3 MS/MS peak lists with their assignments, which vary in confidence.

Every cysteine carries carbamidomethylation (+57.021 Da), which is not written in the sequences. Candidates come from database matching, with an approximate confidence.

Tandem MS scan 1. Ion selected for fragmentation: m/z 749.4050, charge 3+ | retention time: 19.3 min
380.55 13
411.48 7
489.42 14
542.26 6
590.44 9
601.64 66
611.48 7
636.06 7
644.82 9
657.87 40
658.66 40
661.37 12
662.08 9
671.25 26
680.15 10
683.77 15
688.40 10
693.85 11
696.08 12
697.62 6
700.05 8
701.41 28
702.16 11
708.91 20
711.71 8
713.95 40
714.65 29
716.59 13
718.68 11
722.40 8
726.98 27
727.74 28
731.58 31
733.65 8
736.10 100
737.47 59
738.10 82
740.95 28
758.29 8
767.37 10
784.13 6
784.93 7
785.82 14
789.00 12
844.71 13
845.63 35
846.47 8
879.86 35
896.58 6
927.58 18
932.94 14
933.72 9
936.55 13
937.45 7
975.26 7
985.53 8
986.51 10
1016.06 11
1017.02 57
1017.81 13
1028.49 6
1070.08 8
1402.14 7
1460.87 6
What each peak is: 411.48 = y7++ | 601.64 = y10++ or y16+++ | 636.06 = b12-H2O++ | 644.82 = b12++ | 657.87 = y11++ | 701.41 = y12++ | 711.71 = y19+++ | 845.63 = b8 | 846.47 = b8 isotope | 986.51 = b18++
Potential peptides: {"IIFAGDLDSLNEHFRAATKK": "30%"}

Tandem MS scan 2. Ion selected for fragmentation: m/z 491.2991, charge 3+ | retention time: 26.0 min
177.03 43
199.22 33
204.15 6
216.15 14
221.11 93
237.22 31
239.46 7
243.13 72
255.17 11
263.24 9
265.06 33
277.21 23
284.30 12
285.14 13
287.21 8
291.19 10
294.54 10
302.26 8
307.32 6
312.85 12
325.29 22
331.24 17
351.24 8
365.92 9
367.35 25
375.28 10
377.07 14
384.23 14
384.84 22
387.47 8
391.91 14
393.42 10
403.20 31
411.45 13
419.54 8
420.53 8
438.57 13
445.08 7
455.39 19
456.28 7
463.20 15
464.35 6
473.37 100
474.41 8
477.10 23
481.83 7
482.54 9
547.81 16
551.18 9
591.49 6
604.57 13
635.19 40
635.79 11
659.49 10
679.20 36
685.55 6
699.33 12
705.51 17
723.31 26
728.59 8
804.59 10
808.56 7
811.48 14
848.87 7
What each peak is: none
Potential peptides: no peptide assigned

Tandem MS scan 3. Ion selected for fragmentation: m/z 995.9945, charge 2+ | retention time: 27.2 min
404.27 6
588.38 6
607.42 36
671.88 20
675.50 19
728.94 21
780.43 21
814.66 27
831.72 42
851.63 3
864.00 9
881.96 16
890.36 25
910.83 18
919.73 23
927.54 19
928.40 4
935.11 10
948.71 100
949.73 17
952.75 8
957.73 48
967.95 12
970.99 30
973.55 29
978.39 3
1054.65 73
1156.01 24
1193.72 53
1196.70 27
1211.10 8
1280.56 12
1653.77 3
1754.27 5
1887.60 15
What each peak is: none
Potential peptides: none found

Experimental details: The sample material stems from Arabidopsis thaliana. The study seeks proteins that interact with MAIGO3, a plant-specific ER transmembrane protein that stabilizes Golgi-associated ER exit sites in Arabidopsis. GFP-MAIGO3 was immunoprecipitated and co-purified proteins were identified by mass spectrometry. Digestion enzyme: trypsin. The mass spectrometer used was LTQ Orbitrap, with CID as the fragmentation method. Expect fragment mass errors of up to 0.5 m/z.